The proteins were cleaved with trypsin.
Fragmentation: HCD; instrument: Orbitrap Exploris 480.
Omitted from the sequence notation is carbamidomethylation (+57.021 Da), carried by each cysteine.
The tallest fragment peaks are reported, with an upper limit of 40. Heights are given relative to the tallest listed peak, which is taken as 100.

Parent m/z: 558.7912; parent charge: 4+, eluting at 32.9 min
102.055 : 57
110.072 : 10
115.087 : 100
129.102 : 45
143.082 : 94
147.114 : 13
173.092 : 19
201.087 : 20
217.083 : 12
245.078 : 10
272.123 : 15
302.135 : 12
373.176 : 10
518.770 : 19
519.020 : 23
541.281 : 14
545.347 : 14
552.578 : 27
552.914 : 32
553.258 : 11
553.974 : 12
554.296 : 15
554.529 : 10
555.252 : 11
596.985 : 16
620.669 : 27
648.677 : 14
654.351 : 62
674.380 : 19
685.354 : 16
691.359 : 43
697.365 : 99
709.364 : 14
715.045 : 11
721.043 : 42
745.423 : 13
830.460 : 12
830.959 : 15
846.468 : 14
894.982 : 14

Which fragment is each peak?
imm E 102.055; a2 115.087; y1-H2O 129.102; b2 143.082; y1 147.114; int TA 173.092; int AE 201.087; b3 272.123; int AET 302.135; b4 373.176; y5 545.347; y16 3+ 553.974; precursor-H2O 4+ 554.296; precursor-NH3 4+ 554.529; y17 3+ 596.985; y18 3+ 620.669; y19 3+ 654.351; y6 674.380; y20 3+ 697.365; y21 3+ 721.043; y7 745.423; y16 2+ 830.460; y16 2+ 13C 830.959; y8 846.468; y17 2+ 894.982

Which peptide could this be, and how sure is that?
AAETAEAAKNKTAETAEAAKQK (0.99)

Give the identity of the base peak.
The peak at m/z 115.087 is a2: the first 2 residues (AA), charge 1+, minus CO.